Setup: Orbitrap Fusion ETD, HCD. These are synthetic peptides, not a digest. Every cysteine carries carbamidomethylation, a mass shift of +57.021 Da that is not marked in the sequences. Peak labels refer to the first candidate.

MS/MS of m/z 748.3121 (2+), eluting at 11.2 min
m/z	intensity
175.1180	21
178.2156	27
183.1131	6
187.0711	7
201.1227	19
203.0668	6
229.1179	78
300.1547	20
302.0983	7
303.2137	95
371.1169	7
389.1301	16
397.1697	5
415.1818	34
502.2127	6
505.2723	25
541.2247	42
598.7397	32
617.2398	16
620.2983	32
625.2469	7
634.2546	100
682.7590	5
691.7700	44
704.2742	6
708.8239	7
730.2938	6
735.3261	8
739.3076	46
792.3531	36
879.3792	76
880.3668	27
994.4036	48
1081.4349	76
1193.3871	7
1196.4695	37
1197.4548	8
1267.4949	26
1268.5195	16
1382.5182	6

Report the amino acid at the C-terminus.
The residue is arginine (R).

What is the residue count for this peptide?
14 residues.

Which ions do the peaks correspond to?
175.12,y1 +R
303.21,y2 +K
505.27,y4 +SD
620.30,y5 +D
735.33,y6 +D
792.35,y7 +G
879.38,y8 +S
994.40,y9 +D
1081.43,y10 +S
541.22,y10 2+
1196.47,y11 +D
598.74,y11 2+
1267.49,y12 +A
634.25,y12 2+
1382.52,y13 +D
691.77,y13 2+
229.12,b2 +LD
300.15,b3 +A
415.18,b4 +D
502.21,b5 +S
617.24,b6 +D
704.27,b7 +S
625.25,y12-H2O 2+
682.76,y13-H2O 2+
397.17,b4-H2O
201.12,a2
739.31,precursor-H2O 2+
187.07,DA internal
203.07,DS internal
302.10,DAD internal
389.13,DADS internal
1197.45,y11 M+1

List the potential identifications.
LDADSDSGDDSDKR
ID confidence: secure

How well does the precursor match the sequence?
A theoretical m/z of 748.3108 puts the error at +1.8 ppm.

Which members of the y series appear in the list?
y1, y2, y4, y5, y6, y7, y8, y9, y10, y11, y12 and y13.

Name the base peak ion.
m/z 634.2546: y12 2+, the last 12 residues (ADSDSGDDSDKR), charge 2+.